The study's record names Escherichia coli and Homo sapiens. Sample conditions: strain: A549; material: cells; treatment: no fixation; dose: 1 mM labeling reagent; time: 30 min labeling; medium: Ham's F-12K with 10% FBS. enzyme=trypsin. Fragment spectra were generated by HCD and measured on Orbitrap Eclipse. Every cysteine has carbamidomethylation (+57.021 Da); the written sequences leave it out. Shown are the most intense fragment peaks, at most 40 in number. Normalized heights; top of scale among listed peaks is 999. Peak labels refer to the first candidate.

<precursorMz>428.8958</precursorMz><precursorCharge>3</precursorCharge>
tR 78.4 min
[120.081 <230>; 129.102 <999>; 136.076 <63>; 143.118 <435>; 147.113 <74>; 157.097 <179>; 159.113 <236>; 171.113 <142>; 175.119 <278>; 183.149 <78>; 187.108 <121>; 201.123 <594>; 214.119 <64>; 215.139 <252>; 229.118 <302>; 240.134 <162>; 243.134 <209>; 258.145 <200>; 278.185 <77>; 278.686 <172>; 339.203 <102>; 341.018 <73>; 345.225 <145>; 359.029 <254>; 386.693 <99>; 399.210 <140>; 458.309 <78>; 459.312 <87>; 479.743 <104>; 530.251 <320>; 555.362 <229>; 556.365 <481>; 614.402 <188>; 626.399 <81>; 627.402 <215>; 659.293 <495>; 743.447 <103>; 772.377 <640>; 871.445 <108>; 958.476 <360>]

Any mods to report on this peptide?
No modification to report.

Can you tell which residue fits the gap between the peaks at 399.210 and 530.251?
Gap 131.041: methionine (M), residue mass 131.040.

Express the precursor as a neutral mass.
A neutral mass of 1283.666 Da follows from (m/z − 1.00728) × 3.

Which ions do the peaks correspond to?
175.119 [y1], 399.210 [y3], 530.251 [y4], 659.293 [y5], 772.377 [y6], 386.693 [y6^2], 871.445 [y7], 958.476 [y8], 479.743 [y8^2], 157.097 [b2], 214.119 [b3], 129.102 [a2], 143.118 [internal GI-CO], 159.113 [internal SV-CO], 171.113 [internal GI], 187.108 [internal SV], 201.123 [internal IS], 215.139 [internal LE-CO], 240.134 [internal GIS-H2O], 243.134 [internal LE], 258.145 [internal GIS]

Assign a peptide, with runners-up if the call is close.
GVGISVLEMSHR
Confidence: very strong, 99%
Next best: none

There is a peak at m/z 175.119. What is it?
The identity of the m/z 175.119 peak is y1: the last residue (R), charge 1+.

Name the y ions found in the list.
y1, y3, y4, y5, y6, y7 and y8.

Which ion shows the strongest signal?
mz=129.102; ion=a2; description=the first 2 residues (GV), charge 1+, minus CO